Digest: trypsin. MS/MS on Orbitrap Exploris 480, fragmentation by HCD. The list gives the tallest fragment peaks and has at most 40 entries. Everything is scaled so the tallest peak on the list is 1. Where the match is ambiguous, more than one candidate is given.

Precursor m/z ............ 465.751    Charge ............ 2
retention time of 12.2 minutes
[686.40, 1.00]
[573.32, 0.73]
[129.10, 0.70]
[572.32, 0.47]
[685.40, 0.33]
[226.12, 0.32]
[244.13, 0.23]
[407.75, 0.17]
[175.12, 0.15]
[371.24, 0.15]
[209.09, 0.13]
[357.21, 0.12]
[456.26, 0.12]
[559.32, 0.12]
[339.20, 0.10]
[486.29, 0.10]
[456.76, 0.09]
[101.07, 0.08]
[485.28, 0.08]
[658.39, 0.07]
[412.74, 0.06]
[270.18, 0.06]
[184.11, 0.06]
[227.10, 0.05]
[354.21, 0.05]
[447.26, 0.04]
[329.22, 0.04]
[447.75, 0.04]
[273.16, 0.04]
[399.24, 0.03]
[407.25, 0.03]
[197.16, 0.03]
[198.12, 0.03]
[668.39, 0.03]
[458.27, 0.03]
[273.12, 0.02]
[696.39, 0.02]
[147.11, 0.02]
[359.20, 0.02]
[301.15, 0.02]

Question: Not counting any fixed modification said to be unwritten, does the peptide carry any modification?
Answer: None to report.

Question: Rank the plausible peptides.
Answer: GSQVTVSPR 98%

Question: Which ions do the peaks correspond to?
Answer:
101.07	immonium Q
175.12	y1
273.12	b3
359.20	y3
456.76	parent-H2O++
458.27	y4
559.32	y5
572.32	b6
658.39	y6

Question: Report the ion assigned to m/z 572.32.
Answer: m/z 572.32 is due to b6, that is, the first 6 residues (GSQVTV), charge 1+.

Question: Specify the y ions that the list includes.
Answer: y1, y3, y4, y5 and y6.

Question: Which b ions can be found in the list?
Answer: b3 and b6.